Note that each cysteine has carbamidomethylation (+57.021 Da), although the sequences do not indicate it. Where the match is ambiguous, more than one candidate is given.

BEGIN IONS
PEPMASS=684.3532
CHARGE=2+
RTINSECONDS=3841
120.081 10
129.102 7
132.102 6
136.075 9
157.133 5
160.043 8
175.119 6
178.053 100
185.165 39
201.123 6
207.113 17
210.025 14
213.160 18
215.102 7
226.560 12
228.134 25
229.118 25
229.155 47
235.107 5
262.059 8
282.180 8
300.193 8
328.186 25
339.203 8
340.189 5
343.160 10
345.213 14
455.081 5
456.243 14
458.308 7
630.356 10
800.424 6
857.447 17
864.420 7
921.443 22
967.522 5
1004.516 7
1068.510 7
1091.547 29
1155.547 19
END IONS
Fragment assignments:
* 120.081 = immonium F
* 175.119 = y1
* 185.165 = a2
* 213.160 = b2
* 282.180 = b3-18
* 300.193 = b3
* 328.186 = DVL internal
* 458.308 = y4
* 630.356 = y6
* 800.424 = y8-64
* 857.447 = y9-64
* 864.420 = y8
* 921.443 = y9
* 1004.516 = y10-64
* 1068.510 = y10
* 1091.547 = y11-64
* 1155.547 = y11
Possible peptides:
1. VISFGSM[Oxidation]GDVLAR (0.99)
Molecular formula: C59H98N16O19S
Precursor error: +0.3 ppm
Cleavages seen: 7 of 12
Precursor neutral mass: 1366.692 Da
Residues the ladder does not order: V1-I2, S6-M7, G8-D9, V10-A12

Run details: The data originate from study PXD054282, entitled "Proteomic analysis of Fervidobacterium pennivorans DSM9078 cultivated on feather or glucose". Derived from Fervidobacterium pennivorans DSM 9078. Sample details: strain: DSM 9078; genome: CP003260. Digest: trypsin. Measurements were performed with Orbitrap Exploris 480 as the instrument.